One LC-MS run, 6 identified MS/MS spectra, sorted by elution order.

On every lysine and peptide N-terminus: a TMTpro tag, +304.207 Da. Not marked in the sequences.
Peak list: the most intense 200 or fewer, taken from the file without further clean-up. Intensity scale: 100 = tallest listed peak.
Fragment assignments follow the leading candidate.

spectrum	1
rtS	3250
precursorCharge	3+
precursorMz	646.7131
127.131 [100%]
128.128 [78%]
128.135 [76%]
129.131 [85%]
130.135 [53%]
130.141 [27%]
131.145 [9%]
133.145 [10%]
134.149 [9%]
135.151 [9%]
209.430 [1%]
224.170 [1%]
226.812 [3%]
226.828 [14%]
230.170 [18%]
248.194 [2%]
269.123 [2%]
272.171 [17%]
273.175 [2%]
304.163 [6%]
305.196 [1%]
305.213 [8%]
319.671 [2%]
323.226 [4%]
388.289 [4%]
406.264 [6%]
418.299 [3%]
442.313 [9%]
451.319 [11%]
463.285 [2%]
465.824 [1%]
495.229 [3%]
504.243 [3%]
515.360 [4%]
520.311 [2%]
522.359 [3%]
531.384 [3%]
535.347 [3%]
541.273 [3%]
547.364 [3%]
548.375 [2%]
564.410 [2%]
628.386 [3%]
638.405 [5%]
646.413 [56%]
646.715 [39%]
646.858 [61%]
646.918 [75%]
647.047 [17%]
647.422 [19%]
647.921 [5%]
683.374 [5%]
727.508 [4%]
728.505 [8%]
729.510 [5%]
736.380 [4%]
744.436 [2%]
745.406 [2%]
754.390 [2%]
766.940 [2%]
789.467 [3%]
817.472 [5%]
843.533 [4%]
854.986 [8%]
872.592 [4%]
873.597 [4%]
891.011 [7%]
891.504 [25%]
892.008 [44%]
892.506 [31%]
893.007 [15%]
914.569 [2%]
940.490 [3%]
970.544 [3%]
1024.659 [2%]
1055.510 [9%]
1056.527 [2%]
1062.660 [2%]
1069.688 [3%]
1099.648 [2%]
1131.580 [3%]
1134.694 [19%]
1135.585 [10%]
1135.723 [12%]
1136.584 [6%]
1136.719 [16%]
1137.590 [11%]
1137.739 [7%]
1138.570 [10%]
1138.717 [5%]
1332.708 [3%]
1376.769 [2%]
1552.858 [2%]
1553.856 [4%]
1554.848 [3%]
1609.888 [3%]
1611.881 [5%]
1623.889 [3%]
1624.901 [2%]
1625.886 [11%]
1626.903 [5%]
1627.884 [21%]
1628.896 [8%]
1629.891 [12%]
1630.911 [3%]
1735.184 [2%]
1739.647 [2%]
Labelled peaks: tag reporter = 127.13, tag reporter = 128.13, tag reporter = 128.14, tag reporter = 129.13, tag reporter = 130.14, tag reporter = 130.14, tag reporter = 131.15, tag reporter = 133.15, tag reporter = 134.15, tag reporter = 135.15, whole tag = 305.21, b1 = 406.26, y2^2 = 442.31, y1 = 451.32, b2 = 463.29, b3 = 520.31, y4^2 = 535.35, y5^2 = 628.39, precursor^3 = 646.72, precursor^3 13C = 647.05, b4 = 683.37, y8^2 = 766.94, b6 = 940.49, b7 = 1055.51, y4 = 1069.69
Proposed peptides:
* TGGYWADKK | fairly confident
Intensity explained: 45%; Bonds covered: 8 of 8; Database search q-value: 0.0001; Protein match: Uncharacterized protein (Bd2922, Q6MJ61); Residues the ladder does not order: none

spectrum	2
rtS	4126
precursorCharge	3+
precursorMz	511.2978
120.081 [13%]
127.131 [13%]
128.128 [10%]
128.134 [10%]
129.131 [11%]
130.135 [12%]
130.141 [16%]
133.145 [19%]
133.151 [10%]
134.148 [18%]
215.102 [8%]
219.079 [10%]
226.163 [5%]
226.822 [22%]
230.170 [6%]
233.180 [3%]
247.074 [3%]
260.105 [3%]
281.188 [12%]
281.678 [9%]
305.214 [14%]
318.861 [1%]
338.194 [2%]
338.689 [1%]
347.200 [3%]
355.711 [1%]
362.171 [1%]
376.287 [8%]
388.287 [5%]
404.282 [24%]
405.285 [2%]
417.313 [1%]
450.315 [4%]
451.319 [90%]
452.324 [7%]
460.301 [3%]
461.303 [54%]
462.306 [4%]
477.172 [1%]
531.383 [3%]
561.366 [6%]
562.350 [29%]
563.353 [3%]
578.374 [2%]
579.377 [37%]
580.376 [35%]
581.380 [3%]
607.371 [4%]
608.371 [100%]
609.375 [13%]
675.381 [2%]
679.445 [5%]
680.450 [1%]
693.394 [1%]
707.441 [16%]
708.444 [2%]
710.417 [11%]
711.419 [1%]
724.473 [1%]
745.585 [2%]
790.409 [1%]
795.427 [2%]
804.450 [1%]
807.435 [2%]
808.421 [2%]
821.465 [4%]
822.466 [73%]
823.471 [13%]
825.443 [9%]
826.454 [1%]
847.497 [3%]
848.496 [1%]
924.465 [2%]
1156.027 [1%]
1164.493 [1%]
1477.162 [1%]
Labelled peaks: F immonium = 120.08, tag reporter = 127.13, tag reporter = 128.13, tag reporter = 128.13, tag reporter = 129.13, tag reporter = 130.14, tag reporter = 130.14, tag reporter = 133.15, tag reporter = 133.15, tag reporter = 134.15, internal VD = 215.10, internal DM-28 = 219.08, y1^2 = 226.16, internal DM = 247.07, internal MQ = 260.11, y2-17^2 = 281.68, whole tag = 305.21, y3-17^2 = 347.20, y3^2 = 355.71, internal FVD = 362.17, a1 = 376.29, b1 = 404.28, b1 13C = 405.29, y1 = 451.32, y1 13C = 452.32, b2 = 461.30, b2 13C = 462.31, y2-18 = 561.37, y2-17 = 562.35, y2-17 13C = 563.35, y2 = 579.38, b3 = 608.37, b3 13C = 609.38, a4 = 679.45, a4 13C = 680.45, y3-17 = 693.39, b4 = 707.44, b4 13C = 708.44, y3 = 710.42, y3 13C = 711.42, b5-18 = 804.45, y4-18 = 807.44, y4-17 = 808.42, b5 = 822.47, b5 13C = 823.47, y4 = 825.44
Proposed peptides:
* VGFVDMQK | confident
Intensity explained: 84%; Bonds covered: 7 of 7; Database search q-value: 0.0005; Protein match: OmpH protein (ompH, Q6MMX8); Residues the ladder does not order: none

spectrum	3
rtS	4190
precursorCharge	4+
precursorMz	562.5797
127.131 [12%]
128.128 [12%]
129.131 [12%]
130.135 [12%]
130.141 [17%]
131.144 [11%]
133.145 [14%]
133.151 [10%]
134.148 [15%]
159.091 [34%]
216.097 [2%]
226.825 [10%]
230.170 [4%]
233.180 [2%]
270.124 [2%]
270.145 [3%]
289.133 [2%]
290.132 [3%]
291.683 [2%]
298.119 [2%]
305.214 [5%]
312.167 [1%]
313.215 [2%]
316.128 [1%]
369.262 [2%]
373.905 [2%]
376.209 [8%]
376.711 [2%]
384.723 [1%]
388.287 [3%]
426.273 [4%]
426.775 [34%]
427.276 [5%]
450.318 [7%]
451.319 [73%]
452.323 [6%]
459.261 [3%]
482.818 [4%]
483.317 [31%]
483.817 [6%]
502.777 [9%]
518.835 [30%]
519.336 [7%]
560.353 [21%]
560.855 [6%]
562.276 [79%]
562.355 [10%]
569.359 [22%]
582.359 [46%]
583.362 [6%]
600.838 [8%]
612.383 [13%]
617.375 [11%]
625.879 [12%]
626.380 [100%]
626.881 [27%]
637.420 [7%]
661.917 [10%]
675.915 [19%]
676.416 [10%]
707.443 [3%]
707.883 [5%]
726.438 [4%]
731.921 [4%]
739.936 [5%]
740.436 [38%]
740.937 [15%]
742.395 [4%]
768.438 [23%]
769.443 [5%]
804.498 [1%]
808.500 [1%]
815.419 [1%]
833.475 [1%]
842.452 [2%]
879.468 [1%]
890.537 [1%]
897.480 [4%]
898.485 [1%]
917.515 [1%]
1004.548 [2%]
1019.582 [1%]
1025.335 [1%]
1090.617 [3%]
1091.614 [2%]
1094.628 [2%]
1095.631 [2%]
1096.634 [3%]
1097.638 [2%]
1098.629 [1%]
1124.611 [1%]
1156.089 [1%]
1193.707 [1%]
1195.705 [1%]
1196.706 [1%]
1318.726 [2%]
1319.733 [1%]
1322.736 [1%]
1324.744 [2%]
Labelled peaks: tag reporter = 127.13, tag reporter = 128.13, tag reporter = 129.13, tag reporter = 130.14, tag reporter = 130.14, tag reporter = 131.14, tag reporter = 133.15, tag reporter = 133.15, tag reporter = 134.15, W immonium = 159.09, internal TN = 216.10, y2^2 = 291.68, internal EW-18 = 298.12, whole tag = 305.21, internal EW = 316.13, b1^2 = 369.26, y3-17^2 = 376.21, y3-17^2 13C = 376.71, y3^2 = 384.72, b2^2 = 426.78, b2^2 13C = 427.28, y1 = 451.32, y1 13C = 452.32, b3^2 = 483.32, b3^2 13C = 483.82, b4^2 = 518.84, b4^2 13C = 519.34, b5-18^2 = 560.35, b5-18^2 13C = 560.86, b5^2 = 569.36, y2 = 582.36, y2 13C = 583.36, b6-18^2 = 617.38, b6^2 = 626.38, b6^2 13C = 626.88, b7^2 = 675.92, b7^2 13C = 676.42, b8-17^2 = 731.92, b8^2 = 740.44, b8^2 13C = 740.94, y3 = 768.44, y3 13C = 769.44, b9^2 = 833.48, y4-18 = 879.47, y4 = 897.48, y4 13C = 898.49
Proposed peptides:
* KDIATNVEWMK | confident
Intensity explained: 74%; Bonds covered: 10 of 10; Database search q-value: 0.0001; Protein match: Peptidoglycan-associated lipoprotein (pal, Q6MQ51); Residues the ladder does not order: none

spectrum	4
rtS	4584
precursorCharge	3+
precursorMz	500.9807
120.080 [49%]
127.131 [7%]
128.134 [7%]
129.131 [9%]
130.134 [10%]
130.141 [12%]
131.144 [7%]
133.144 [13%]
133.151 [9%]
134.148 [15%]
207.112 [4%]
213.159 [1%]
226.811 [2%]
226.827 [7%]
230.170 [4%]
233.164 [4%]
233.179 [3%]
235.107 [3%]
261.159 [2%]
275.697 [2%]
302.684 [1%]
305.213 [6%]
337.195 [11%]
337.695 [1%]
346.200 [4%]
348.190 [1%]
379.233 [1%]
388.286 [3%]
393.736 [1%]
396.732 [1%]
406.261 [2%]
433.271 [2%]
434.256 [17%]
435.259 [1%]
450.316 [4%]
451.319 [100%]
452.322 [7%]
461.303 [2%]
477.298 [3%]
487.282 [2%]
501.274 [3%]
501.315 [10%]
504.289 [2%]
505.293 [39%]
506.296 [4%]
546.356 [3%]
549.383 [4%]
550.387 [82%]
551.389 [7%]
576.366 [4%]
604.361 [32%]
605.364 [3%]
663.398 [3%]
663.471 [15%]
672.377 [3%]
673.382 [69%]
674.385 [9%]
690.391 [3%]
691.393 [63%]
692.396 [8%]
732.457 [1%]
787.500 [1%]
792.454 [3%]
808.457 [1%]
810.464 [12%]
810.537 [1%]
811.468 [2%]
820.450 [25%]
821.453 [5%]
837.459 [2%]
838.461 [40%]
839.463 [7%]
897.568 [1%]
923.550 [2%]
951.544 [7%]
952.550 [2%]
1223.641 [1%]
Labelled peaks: F immonium = 120.08, tag reporter = 127.13, tag reporter = 128.13, tag reporter = 129.13, tag reporter = 130.13, tag reporter = 130.14, tag reporter = 131.14, tag reporter = 133.14, tag reporter = 133.15, tag reporter = 134.15, internal SF-28 = 207.11, internal LV = 213.16, internal FL-28 = 233.16, internal SF = 235.11, internal FL = 261.16, y2^2 = 275.70, whole tag = 305.21, internal SFL = 348.19, a1 = 406.26, b1 = 434.26, b1 13C = 435.26, y1 = 451.32, y1 13C = 452.32, a2 = 477.30, b2-18 = 487.28, b2 = 505.29, b2 13C = 506.30, y2 = 550.39, y2 13C = 551.39, a3 = 576.37, b3 = 604.36, b3 13C = 605.36, a4 = 663.40, y3 = 663.47, b4-18 = 673.38, b4-18 13C = 674.39, b4 = 691.39, b4 13C = 692.40, a5 = 810.46, y4 = 810.54, a5 13C = 811.47, b5-18 = 820.45, b5-18 13C = 821.45, b5 = 838.46, b5 13C = 839.46, y5 = 897.57, a6 = 923.55, b6 = 951.54, b6 13C = 952.55
Proposed peptides:
* EAVSFLVK | confident
Intensity explained: 90%; Bonds covered: 7 of 7; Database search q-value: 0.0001; Protein match: Dihydrolipoyllysine-residue succinyltransferase component of 2-oxoglutarate dehydrogenase complex (sucB, Q6MJP1); Residues the ladder does not order: none

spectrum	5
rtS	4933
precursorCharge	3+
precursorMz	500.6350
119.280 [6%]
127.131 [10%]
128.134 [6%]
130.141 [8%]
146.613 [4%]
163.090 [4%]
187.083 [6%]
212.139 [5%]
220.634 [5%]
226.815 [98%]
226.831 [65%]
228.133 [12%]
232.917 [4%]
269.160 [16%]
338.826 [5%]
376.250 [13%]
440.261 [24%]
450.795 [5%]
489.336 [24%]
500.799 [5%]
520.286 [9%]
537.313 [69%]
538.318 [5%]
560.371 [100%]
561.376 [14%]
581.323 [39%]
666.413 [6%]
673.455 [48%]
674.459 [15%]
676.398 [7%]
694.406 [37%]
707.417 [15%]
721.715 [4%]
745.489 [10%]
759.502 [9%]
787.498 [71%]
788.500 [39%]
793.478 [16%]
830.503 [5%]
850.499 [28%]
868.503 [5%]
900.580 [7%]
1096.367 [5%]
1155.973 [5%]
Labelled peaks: tag reporter = 127.13, tag reporter = 128.13, tag reporter = 130.14, y4^2 = 220.63, y5^2 = 269.16, y4 = 440.26, y5-17 = 520.29, y5 = 537.31, y5 13C = 538.32, b2 = 581.32, a3 = 666.41, b3-18 = 676.40, b3 = 694.41, y7 = 707.42, b4 = 793.48, b5 = 850.50
Proposed peptides:
* FELVGIPPAPR | confident
Intensity explained: 34%; Bonds covered: 6 of 10; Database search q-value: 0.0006; Protein match: Chaperone protein DnaK (dnaK, Q6MNF8); Residues the ladder does not order: F1-E2, P8-R11

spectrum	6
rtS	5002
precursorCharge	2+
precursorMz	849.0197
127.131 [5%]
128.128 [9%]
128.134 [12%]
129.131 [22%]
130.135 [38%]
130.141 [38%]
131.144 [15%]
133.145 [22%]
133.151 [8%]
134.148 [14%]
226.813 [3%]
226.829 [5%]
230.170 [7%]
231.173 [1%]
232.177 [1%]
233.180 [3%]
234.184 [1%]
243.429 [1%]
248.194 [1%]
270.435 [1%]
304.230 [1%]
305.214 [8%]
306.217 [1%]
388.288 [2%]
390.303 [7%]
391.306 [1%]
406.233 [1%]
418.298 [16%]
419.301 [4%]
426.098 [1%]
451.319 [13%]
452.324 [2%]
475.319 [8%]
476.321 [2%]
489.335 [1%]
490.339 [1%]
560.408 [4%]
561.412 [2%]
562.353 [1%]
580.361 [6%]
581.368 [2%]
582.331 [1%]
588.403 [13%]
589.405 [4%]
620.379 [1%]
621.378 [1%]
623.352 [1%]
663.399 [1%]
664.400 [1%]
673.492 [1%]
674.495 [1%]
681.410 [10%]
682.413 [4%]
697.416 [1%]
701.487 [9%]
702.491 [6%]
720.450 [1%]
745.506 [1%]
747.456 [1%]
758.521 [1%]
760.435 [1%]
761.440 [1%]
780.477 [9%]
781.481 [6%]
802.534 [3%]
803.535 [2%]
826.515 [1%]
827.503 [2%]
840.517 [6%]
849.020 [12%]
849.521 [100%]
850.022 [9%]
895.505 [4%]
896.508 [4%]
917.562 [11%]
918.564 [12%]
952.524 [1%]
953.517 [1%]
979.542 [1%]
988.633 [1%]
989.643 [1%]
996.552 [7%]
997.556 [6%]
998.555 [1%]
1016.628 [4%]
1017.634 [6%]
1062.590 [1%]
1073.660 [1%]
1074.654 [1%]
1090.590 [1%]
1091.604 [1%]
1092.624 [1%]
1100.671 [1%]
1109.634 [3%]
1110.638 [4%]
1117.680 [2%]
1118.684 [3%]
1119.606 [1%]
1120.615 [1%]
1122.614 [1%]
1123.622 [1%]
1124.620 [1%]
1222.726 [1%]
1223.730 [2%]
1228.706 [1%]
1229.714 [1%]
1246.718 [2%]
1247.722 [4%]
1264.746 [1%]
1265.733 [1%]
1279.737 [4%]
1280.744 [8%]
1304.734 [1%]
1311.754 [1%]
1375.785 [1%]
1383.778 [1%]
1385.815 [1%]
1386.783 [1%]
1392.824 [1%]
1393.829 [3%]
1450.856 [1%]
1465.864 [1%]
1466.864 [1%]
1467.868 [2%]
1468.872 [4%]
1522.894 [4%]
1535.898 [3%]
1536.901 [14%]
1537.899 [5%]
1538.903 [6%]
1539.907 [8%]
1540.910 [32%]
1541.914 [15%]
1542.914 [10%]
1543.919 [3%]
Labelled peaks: tag reporter = 127.13, tag reporter = 128.13, tag reporter = 128.13, tag reporter = 129.13, tag reporter = 130.14, tag reporter = 130.14, tag reporter = 131.14, tag reporter = 133.15, tag reporter = 133.15, tag reporter = 134.15, whole tag = 305.21, whole tag 13C = 306.22, a1 = 390.30, a1 13C = 391.31, b1 = 418.30, b1 13C = 419.30, y1 = 451.32, y1 13C = 452.32, b2 = 475.32, b2 13C = 476.32, a3 = 560.41, a3 13C = 561.41, y2-18 = 562.35, y2 = 580.36, y2 13C = 581.37, b3 = 588.40, b3 13C = 589.41, y3-18 = 663.40, y3-18 13C = 664.40, a4 = 673.49, a4 13C = 674.50, y3 = 681.41, y3 13C = 682.41, b4 = 701.49, b4 13C = 702.49, y4 = 780.48, y4 13C = 781.48, b5 = 802.53, b5 13C = 803.54, precursor^2 = 849.02, y5 = 895.51, y5 13C = 896.51, b6 = 917.56, b6 13C = 918.56, a7 = 988.63, a7 13C = 989.64, y6 = 996.55, y6 13C = 997.56, y6 13C2 = 998.56, b7 = 1016.63, y7 = 1109.63, b8 = 1117.68, y8 = 1222.73, b9-18 = 1228.71, b9 = 1246.72, y9 = 1279.74
Proposed peptides:
* LGLLTDVTEK | confident
Intensity explained: 57%; Bonds covered: 9 of 9; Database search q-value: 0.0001; Protein match: HTH cro/C1-type domain-containing protein (Bd1885, Q6MLW8); Residues the ladder does not order: none

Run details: The sample under study is from Bdellovibrio bacteriovorus HD100. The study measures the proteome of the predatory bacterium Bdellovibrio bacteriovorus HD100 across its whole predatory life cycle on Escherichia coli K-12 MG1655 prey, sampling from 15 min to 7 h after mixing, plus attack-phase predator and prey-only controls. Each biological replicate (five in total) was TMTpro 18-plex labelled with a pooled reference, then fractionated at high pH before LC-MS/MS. The sample: strain: HD100 and K-12 MG1655; material: cell pellet; genotype: wild type; medium: Ca/HEPES buffer. Peptides were generated by digestion with trypsin. Acquisition instrument: Orbitrap Fusion Lumos.